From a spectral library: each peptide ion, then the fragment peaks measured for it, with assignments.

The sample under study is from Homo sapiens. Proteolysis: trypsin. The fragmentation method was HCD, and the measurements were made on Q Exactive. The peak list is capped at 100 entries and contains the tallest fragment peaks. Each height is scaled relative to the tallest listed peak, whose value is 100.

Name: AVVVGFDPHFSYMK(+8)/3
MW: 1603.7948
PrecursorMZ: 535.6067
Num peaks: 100
104.054 8 immonium M
110.072 15 immonium H
120.081 56 immonium F
129.102 6
130.087 5
136.076 52 immonium Y
137.104 15
137.116 13 y1-H2O
143.118 82 a2
147.113 9
155.127 28 y1
157.098 5
166.061 7
167.056 8
171.113 67 b2
171.149 50
175.120 7
177.102 14
183.150 6
187.072 5
191.118 5
199.144 20
199.181 100
199.200 4
205.097 12
211.144 4
225.160 7
227.176 32
228.135 4
233.165 19
235.120 16
242.149 4
244.093 5
251.150 12
256.167 6 internal VVG
261.160 6
263.102 5
270.181 19 b3
284.197 5
286.141 9
286.168 5 y2
299.062 34
299.172 6
320.124 9 internal GFD
320.169 5
324.180 18
327.194 7
331.234 5
338.183 7
339.249 5
359.029 4
363.168 5
382.186 4 internal PHF
398.238 4
399.224 6
410.700 10 y6^2
415.035 10
419.194 9 internal VGFD
428.253 4
433.257 5
437.213 7
445.278 10
450.282 5
451.268 8
459.226 39 y7^2
467.305 6
508.292 5
516.736 4 y8^2
550.300 4
552.301 4
558.361 13
564.355 4
567.276 6
584.302 5
587.368 4
614.270 4
618.784 18 y10^2
630.373 13
632.286 5 internal PHFSY
647.352 26
653.370 5
657.431 14
668.317 9 y11^2
680.364 4
683.334 19 y5
698.390 4
715.427 4
736.395 8
763.318 5
786.459 5
793.428 6
820.396 11 y6
828.503 6
843.494 98
899.447 5
917.445 35 y7
919.436 4
956.580 26
1032.459 6
1236.564 9 y10
Estimated confidence: 99%

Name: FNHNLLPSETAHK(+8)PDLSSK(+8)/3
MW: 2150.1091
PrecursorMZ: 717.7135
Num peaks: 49
102.880 13
110.072 100 immonium H
112.476 13
120.082 20 immonium F
120.181 13
125.396 12
136.077 12
137.117 29 y1-H2O
146.590 13
153.424 12
155.128 27 y1
159.655 13
185.092 16 internal PS
200.141 15 internal NL-CO
207.472 14
228.136 25 internal NL
242.161 26 y2
252.108 20 internal NH
329.194 15 y3
350.087 14
383.070 15
399.181 26 b3
442.277 29 y4
483.760 21
500.700 14
513.226 21 b4
580.814 89
595.886 14
626.305 21 b5
630.675 23 y17^3
631.007 56
636.348 14 y6-H2O
639.824 15
654.358 77 y6
669.020 20
682.311 21
700.359 14
706.369 19
706.872 45 y13^2
708.847 19
712.038 35 precursor-NH3^3
739.384 19 b6
759.390 20
763.906 24
790.459 30 y7
799.526 17
927.514 24 y8
1099.602 19 y10
1463.510 19
Estimated confidence: 99%

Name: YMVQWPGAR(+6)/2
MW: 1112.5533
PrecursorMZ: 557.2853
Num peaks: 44
101.072 13 immonium Q
104.053 11 immonium M
110.072 61
120.081 64
129.103 13
136.076 60 immonium Y
147.113 13
157.097 12
157.135 11
159.092 24 immonium W
167.020 21
167.538 11
169.134 13
181.139 36 y1
183.113 23
183.150 19
197.128 13
199.181 19
200.140 31
215.139 27
219.113 72
221.129 60
228.135 76
243.135 27
267.117 100 a2
294.224 41
295.112 38 b2
310.209 14
358.155 16
389.218 23 y4-NH3
406.250 73 y4
550.911 18
563.322 19
592.327 66 y5
715.286 19
720.385 57 y6
757.394 20
761.242 15
771.465 36
773.458 51
819.455 74 y7
865.437 24
887.502 32
950.499 18 y8
Estimated confidence: 99%

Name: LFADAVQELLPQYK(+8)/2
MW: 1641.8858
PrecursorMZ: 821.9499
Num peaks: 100
101.071 5 immonium Q
104.053 9
115.087 2
120.081 37 immonium F
136.076 4 immonium Y
137.104 2
137.117 4 y1-H2O
143.118 5 internal AV-CO
155.082 8
155.127 5 y1
157.134 2
167.020 3
171.113 4 internal AV
181.139 2
183.150 2 internal LP-CO
185.129 4
187.072 4 internal AD
187.145 3
198.124 2 internal PQ-CO
203.119 2
211.144 2 internal LP
213.161 3
215.140 2
219.114 3 internal FA
226.119 18 internal PQ
228.134 3 internal VQ
233.165 40 a2
251.122 4
258.109 14 internal QE
261.160 27 b2
268.168 6
286.141 3 internal DAV
300.155 2
318.191 17 y2
325.187 3
329.184 3
332.197 4 b3
334.140 13 internal FAD
343.200 2
354.169 2
357.177 7 internal VQE
371.192 9 internal QEL
377.184 2
389.182 9 internal PQY
405.178 8 internal FADA
428.225 2
429.220 4
446.251 2 y3
447.225 8 b4
470.264 4 internal VQEL
473.242 2
476.252 2
484.276 2 internal QELL
490.269 4 a5
500.255 2 b5-H2O
504.244 4
508.263 3
518.260 6 b5
525.288 3 y4-H2O
526.279 2 y4-NH3
541.300 3
542.300 6
543.303 100 y4
572.309 2
589.335 2 a6
617.329 3 b6
656.396 11
657.388 2
661.865 2
670.367 2
670.869 10
727.368 3
745.390 2 b7
762.414 3
769.476 8 y6
824.459 4
874.426 2 b8
880.494 2
898.516 9 y7
968.576 3
971.524 4
972.522 6
987.510 2 b9
1008.562 4 y8-H2O
1009.544 10 y8-NH3
1026.571 16 y8
1072.654 9
1073.596 8
1074.556 4
1125.639 9 y9
1143.688 3
1185.656 2
1196.677 4 y10
1242.664 2
1243.688 4
1251.613 2
1311.703 7 y11
1339.722 3
1340.740 9
1382.744 7 y12
Estimated confidence: 99%